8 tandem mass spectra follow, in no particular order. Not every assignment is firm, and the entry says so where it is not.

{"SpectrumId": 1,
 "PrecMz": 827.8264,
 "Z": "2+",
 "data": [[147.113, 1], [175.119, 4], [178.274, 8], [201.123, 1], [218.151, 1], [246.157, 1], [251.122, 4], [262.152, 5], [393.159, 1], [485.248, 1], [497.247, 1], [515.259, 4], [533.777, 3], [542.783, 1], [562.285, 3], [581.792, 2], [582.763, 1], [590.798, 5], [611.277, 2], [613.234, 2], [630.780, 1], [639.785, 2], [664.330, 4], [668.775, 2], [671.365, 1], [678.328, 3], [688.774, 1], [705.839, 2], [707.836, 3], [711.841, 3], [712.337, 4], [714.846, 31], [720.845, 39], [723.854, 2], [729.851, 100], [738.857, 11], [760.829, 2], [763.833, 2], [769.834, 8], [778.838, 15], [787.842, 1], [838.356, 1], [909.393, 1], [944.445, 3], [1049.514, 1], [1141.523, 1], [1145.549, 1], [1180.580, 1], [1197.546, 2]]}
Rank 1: MFGGPGTAS[Phospho]RPSS[Phospho]SR
Reliability: 0.55
Next best: MFGGPGTAS[Phospho]RPS[Phospho]SSR, probability 0.35; MFGGPGTAS[Phospho]RPSSS[Phospho]R, probability 0.05
Neutral mass: 1653.638 Da
Ions assigned (top candidate):
p-H3PO4++	778.84
y2	262.15
a2	251.12
y5-H3PO4	515.26
y1	175.12
b10-H3PO4	944.45
y12-H3PO4++	611.28
y13-H3PO4++	639.79
y5	613.23
y7-H3PO4	838.36
y11-H3PO4++	582.76
y6-H3PO4	671.37
y13++	688.77
b4	393.16
y8-H3PO4	909.39

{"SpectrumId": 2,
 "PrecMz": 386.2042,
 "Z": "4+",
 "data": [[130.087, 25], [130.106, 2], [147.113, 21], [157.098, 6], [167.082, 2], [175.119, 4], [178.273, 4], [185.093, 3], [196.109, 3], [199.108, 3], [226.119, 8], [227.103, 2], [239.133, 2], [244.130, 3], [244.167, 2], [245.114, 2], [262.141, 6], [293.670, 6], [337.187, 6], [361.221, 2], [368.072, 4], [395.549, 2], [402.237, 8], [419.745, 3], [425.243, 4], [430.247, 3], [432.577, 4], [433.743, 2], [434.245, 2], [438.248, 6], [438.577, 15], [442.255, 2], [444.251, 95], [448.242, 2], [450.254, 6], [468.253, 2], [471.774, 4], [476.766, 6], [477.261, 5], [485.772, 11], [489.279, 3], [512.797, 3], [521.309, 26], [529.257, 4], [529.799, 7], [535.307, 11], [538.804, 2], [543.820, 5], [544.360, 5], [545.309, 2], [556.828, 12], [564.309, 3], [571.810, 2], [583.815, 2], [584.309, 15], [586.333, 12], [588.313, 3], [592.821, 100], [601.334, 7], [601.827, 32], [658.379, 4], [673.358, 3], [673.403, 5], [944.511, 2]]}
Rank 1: QKTAKTLTQVT[Phospho]DK
Reliability: 0.85
Next best: QKTAKTLT[Phospho]QVTDK, probability 0.10
Neutral mass: 1540.788 Da
Ions assigned (top candidate):
y10++	592.82
y4-H3PO4	444.25
y1-NH3	130.09
y1	147.11
y10-NH3++	584.31
int. TAKT	402.24
y6-H3PO4++	337.19
y2	262.14
y10-H3PO4++	543.82
b6	658.38
y6-H3PO4	673.36
y2-H2O	244.13
y10+++	395.55
y2-NH3	245.11
y10-H2O++	583.82

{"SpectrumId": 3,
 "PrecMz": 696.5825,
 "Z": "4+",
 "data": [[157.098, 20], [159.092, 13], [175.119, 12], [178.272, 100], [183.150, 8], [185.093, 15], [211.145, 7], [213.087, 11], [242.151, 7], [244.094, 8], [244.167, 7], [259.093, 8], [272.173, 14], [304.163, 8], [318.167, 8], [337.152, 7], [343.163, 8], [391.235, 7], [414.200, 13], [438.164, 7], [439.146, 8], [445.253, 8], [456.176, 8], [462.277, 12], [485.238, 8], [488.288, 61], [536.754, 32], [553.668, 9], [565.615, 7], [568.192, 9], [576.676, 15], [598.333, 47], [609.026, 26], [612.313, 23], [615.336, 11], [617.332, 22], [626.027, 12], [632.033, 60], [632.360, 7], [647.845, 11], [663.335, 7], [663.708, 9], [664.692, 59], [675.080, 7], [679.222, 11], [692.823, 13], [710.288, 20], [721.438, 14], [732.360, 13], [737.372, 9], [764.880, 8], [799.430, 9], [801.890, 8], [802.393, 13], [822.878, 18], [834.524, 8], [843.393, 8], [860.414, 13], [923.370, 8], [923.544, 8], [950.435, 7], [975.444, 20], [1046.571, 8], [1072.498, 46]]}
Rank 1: no peptide assigned
Neutral mass: 2782.301 Da

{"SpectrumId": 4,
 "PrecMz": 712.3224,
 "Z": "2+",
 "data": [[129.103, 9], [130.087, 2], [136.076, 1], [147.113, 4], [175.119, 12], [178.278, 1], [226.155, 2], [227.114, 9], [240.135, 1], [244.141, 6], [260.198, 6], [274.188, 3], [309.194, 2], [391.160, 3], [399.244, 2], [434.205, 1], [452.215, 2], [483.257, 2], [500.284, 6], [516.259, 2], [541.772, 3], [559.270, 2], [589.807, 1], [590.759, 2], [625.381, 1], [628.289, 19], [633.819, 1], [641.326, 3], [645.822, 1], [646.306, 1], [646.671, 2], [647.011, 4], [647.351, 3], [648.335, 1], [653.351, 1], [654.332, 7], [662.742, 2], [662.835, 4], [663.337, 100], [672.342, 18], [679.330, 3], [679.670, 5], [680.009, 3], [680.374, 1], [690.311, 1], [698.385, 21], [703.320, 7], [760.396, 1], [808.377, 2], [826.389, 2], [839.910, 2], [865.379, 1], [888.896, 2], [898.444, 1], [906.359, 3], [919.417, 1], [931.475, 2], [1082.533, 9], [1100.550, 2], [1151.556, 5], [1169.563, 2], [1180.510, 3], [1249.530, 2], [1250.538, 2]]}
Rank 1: no peptide assigned
Neutral mass: 1422.630 Da

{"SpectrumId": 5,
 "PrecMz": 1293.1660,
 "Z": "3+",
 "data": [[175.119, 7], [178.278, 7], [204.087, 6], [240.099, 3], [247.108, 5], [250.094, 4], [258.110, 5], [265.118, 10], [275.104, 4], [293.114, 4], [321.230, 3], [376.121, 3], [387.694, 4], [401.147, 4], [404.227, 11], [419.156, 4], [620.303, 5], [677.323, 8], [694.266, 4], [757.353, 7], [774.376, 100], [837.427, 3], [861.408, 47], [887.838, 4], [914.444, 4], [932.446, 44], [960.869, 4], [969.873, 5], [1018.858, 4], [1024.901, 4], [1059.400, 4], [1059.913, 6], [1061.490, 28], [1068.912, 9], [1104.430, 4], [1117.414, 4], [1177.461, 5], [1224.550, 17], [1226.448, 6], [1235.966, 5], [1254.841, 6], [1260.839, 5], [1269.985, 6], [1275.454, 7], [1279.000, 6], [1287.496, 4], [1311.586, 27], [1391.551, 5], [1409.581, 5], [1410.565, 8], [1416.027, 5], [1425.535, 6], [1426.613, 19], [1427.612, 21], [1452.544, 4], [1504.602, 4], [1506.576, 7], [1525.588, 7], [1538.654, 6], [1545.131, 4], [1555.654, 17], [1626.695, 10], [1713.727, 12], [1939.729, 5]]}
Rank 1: EYGSQEGKHDYDDSS[Phospho]EEQSAEDSYEASPGSETQR
Reliability: 0.50
Next best: EYGSQEGKHDYDDS[Phospho]SEEQSAEDSYEASPGSETQR, probability 0.40; EYGS[Phospho]QEGKHDYDDSSEEQSAEDSYEASPGSETQR, probability 0.05
Neutral mass: 3876.476 Da
Ions assigned (top candidate):
y7	774.38
y8	861.41
y9	932.45
y10	1061.49
y12	1311.59
y13 M+1	1427.61
y13	1426.61
y14	1555.65
y11	1224.55
y16	1713.73
y3	404.23
y15	1626.70
a2	265.12
y6	677.32
y7-NH3	757.35
y1	175.12
b13-H2O	1506.58
b22-NH3++	1275.45
b21++	1226.45
b12-H2O	1391.55
y5	620.30
int. QE	258.11
b17-H3PO4++	969.87
y21++	1177.46
b6	694.27
b4-H2O	419.16
y9-H2O	914.44
p-NH3+++	1287.50
y7++	387.69
b2	293.11
b17++	1018.86
b2-H2O	275.10
int. QE-H2O	240.10

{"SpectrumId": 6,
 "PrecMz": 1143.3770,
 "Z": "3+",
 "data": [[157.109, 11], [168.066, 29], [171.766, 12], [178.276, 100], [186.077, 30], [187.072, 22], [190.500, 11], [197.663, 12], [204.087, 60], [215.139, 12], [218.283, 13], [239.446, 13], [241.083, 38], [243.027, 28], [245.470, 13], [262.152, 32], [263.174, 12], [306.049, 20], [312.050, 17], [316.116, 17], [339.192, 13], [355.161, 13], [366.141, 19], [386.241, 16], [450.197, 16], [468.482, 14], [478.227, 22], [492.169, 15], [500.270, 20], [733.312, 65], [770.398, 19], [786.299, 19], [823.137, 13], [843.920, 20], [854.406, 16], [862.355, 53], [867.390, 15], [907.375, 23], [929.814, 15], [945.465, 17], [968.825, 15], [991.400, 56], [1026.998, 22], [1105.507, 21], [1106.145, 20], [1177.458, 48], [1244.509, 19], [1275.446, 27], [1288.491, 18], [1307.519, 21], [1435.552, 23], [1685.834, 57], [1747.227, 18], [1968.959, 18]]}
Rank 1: no reliable match
Neutral mass: 3427.109 Da

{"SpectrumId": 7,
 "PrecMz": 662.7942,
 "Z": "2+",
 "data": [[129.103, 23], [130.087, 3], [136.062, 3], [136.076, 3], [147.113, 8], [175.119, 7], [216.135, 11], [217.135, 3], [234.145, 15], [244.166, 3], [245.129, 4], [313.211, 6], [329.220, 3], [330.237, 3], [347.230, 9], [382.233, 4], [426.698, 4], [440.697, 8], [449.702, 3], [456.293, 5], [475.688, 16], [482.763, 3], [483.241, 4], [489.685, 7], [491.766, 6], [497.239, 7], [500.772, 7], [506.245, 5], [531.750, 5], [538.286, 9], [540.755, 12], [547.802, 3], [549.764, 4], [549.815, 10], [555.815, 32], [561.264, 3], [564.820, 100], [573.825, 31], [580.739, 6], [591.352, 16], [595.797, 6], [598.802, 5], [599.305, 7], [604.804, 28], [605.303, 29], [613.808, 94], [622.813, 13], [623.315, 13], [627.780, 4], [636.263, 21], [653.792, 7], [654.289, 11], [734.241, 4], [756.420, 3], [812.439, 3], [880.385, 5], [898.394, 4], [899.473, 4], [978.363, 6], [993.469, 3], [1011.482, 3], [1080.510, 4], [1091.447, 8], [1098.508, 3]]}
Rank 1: RRS[Phospho]SS[Phospho]PFLSK
Reliability: 0.70
Next best: RRSS[Phospho]S[Phospho]PFLSK, probability 0.20; RRS[Phospho]S[Phospho]SPFLSK, probability 0.10
Neutral mass: 1323.574 Da
Ions assigned (top candidate):
p-H3PO4++	613.81
y1-H2O	129.10
b5-H3PO4	636.26
y5	591.35
y2	234.15
b9-H3PO4++	540.76
p-NH3++	654.29
y2-H2O	216.14
y3	347.23
b8	1091.45
y1	147.11
b7-H3PO4++	440.70
b7++	489.69
p-H2O++	653.79
b8-H3PO4++	497.24
b2	313.21
b7	978.36
b9-H2O++	580.74
b7-H3PO4	880.39
b5	734.24
b9-H3PO4	1080.51
b3-H3PO4	382.23
y2-H2O M+1	217.14
y1-NH3	130.09
y3-H2O	329.22
b8-H3PO4	993.47

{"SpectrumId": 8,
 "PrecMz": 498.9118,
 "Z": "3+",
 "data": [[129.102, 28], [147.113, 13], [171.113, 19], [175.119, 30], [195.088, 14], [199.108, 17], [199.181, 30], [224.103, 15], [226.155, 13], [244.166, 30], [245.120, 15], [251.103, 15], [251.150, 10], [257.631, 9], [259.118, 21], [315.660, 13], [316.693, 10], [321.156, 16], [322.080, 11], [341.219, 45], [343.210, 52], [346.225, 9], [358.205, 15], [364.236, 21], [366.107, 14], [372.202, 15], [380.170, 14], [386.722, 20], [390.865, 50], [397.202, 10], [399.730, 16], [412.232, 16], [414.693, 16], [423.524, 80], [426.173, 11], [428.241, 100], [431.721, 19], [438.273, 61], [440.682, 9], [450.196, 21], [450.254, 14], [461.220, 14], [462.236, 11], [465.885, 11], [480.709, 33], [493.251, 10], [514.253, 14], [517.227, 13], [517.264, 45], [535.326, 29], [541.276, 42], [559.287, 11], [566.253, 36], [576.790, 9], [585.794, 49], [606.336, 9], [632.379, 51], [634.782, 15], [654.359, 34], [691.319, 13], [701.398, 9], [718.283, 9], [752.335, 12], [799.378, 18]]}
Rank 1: LLHGAGGHLES[Phospho]PAR
Reliability: 0.99
Neutral mass: 1493.714 Da
Ions assigned:
y12+++	423.52
y3	343.21
y12-H3PO4++	585.79
y11-H3PO4++	517.26
y5-H3PO4	541.28
y11++	566.25
y6-H3PO4	654.36
y1	175.12
a2	199.18
b3	364.24
y4-H3PO4	412.23
b8++	372.20
y12++	634.78
y13+++	461.22
y13++	691.32
y6	752.34
b3-H2O	346.23
b7	606.34

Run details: Organisms in this study: Saccharomyces cerevisiae and Homo sapiens. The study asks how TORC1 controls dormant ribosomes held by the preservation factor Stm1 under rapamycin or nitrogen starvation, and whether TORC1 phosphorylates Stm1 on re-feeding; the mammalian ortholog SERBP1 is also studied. Acquisition was done on Orbitrap Fusion Lumos.